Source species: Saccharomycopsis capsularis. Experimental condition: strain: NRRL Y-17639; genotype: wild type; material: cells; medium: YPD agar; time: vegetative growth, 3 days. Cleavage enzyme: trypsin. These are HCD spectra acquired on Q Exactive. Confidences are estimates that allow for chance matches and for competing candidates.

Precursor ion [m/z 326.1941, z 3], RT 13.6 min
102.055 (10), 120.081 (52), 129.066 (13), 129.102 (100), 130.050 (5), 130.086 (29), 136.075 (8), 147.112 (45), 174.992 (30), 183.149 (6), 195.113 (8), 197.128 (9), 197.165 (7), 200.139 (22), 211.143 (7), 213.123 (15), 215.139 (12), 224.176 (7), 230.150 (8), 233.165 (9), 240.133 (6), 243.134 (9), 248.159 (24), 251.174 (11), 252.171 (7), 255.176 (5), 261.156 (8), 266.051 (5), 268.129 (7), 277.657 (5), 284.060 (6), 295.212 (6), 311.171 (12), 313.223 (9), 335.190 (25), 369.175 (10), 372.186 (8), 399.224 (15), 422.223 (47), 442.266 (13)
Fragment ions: 147.112 = y1+ +K, 248.159 = y2+ +T, 335.190 = y3+ +S, 422.223 = y4+ +S, 200.139 = b2+ +AK, 313.223 = b3+ +I, 442.266 = b4+ +E, 129.102 = y1-H2O+, 130.086 = y1-NH3+, 230.150 = y2-H2O+, 295.212 = b3-H2O+, 213.123 = b4-NH3++, 102.055 = imm E
Hits:
  AKIELSSTK, 0.99
Theoretical neutral mass: 975.5601 Da; Error: +0.4 ppm; Intensity explained: 55%; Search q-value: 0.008; From protein: Hsp70 family ATPase (DASC09_040250, A0AAV5QP65); Protein positions: 289-297